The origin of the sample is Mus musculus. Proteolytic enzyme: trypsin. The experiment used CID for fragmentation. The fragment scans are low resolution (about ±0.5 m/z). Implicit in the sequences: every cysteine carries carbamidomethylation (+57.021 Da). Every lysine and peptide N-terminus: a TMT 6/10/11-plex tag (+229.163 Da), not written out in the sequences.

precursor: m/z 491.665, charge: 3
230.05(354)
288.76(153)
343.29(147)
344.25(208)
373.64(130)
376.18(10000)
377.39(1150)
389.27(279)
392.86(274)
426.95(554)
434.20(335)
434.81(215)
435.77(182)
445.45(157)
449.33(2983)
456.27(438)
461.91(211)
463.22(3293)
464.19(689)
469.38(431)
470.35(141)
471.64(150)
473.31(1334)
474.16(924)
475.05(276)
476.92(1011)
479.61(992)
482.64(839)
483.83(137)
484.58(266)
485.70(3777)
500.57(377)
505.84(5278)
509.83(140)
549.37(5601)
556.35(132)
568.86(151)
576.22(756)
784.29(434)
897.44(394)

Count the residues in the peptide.
A total of 10 residues.

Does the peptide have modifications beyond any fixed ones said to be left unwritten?
The answer is no.

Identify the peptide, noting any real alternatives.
{"IASLLGLLSK": "very strong, 99%"}

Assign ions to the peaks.
376.18 y1+, 549.37 b9++, 505.84 b8++, 485.70 parent-H2O+++, 463.22 y2+, 449.33 b7++, 473.31 a3+, 576.22 y3+, 464.19 y2+ iso1, 784.29 b6+, 897.44 b7+, 392.86 b6++

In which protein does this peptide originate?
Integrator complex subunit 4 (Ints4, Q8CIM8), residues 93 to 102.

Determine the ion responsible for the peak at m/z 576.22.
At m/z 576.22: y3+, corresponding to the last 3 residues (LSK), charge 1+.

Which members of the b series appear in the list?
b6, b7, b8 and b9.

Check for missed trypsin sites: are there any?
No missed sites.